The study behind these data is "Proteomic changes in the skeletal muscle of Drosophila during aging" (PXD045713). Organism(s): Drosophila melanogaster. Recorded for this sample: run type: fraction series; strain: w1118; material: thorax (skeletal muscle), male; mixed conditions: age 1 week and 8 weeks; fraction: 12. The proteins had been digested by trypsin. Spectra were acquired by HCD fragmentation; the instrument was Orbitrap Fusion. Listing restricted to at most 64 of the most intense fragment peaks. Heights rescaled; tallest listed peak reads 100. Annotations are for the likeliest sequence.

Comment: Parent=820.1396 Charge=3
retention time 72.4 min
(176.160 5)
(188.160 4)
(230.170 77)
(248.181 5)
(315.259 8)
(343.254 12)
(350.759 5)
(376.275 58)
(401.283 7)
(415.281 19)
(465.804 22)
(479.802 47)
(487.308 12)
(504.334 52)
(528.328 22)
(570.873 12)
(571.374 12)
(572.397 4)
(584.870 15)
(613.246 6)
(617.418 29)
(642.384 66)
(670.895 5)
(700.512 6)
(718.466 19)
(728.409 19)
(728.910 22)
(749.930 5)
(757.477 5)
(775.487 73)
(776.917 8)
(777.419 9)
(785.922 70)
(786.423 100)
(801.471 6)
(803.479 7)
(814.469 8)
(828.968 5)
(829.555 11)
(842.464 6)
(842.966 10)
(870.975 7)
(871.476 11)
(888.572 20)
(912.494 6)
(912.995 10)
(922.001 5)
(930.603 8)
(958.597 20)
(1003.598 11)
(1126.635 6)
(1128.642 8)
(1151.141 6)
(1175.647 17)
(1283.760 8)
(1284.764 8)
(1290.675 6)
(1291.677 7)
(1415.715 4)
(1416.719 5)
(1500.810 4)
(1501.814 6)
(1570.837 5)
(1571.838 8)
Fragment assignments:
376.275	y1+ +K[TMT6plex]
504.334	y2+ +Q
617.418	y3+ +L
718.466	y4+ +T
775.487	y5+ +G
888.572	y6+ +I
1003.598	y7+ +D
1175.647	y9+ +GD
1290.675	y10+ +D
1500.810	y12+ +PL
343.254	b1+ +[TMT6plex]-I
700.512	b2+ +K[TMT6plex]
350.759	b2++
829.555	b3+ +E
415.281	b3++
958.597	b4+ +E
479.802	b4++
528.328	b5++ +P
584.870	b6++ +L
1283.760	b7+ +D
642.384	b7++
670.895	b8++ +G
728.409	b9++ +D
1570.837	b10+ +D
785.922	b10++
842.464	b11++ +I
870.975	b12++ +G
487.308	y2-NH3+
757.477	y5-H2O+
776.917	b10-H2O++
912.494	b13-H2O++
315.259	a1+
930.603	a4+
814.469	precursor-NH3+++
613.246	int(PLDGDD)
230.170	cleaved tag
728.910	b9++ isotope
777.419	b10-H2O++ isotope
786.423	b10++ isotope
842.966	b11++ isotope
871.476	b12++ isotope
912.995	b13-H2O++ isotope
1284.764	b7+ isotope
1291.677	y10+ isotope
1501.814	y12+ isotope
1571.838	b10+ isotope
Peptide: [TMT6plex]-IK[TMT6plex]EEPLDGDDIGTLQK[TMT6plex] [firm]
Mods: a TMT 6/10/11-plex tag on the N-terminus, a TMT 6/10/11-plex tag on K2 and a TMT 6/10/11-plex tag on K16 | Monoisotopic mass: 2457.3935 Da | Cleavages seen: 15 of 15 | Observed mass: 2457.397 Da | Residues whose order the peaks leave open: none